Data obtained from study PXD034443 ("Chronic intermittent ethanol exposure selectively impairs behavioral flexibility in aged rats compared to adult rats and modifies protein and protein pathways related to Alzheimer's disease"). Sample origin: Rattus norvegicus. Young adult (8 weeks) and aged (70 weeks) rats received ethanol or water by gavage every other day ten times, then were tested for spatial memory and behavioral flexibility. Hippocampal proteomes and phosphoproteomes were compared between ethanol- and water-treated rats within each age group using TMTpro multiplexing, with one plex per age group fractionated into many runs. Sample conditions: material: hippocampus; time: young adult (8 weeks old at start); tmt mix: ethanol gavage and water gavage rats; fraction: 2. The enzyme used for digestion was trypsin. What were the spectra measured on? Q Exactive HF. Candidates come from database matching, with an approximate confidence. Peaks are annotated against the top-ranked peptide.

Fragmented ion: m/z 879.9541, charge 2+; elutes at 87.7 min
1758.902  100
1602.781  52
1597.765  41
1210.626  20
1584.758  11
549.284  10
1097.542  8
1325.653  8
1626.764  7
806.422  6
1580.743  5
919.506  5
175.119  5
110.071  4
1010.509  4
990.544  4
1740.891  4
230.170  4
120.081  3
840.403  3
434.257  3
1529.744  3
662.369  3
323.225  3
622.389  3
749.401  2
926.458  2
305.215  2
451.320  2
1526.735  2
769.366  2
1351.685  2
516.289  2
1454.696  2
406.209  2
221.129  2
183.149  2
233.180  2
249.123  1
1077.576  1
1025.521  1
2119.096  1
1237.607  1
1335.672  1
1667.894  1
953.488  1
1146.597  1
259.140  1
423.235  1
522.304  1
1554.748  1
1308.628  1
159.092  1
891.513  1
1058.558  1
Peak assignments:
- 175.119: y1
- 423.235: y3
- 522.304: y4
- 769.366: y6
- 840.403: y7
- 953.488: y8
- 1010.509: y9
- 1097.542: y10
- 1210.626: y11
- 1325.653: y12
- 434.257: b1
- 549.284: b2
- 662.369: b3
- 749.401: b4
- 806.422: b5
- 919.506: b6
- 990.544: b7
- 1077.576: b8
- 1237.607: b9
- 259.140: y2-NH3
- 406.209: y3-NH3
- 1308.628: y12-NH3
- 891.513: a6
- 1758.902: p
- 120.081: F immonium
- 305.215: intact tag
Best hit: [TMTpro]-EDISGIASC[Carbamidomethyl]VFTR
Reliability: 0.99
From protein: Lethal(2) giant larvae protein homolog 1 (Llgl1, Q8K4K5); Position in protein: 906-918; Precursor neutral mass: 1757.894 Da; Residues whose order the peaks leave open: F11-T12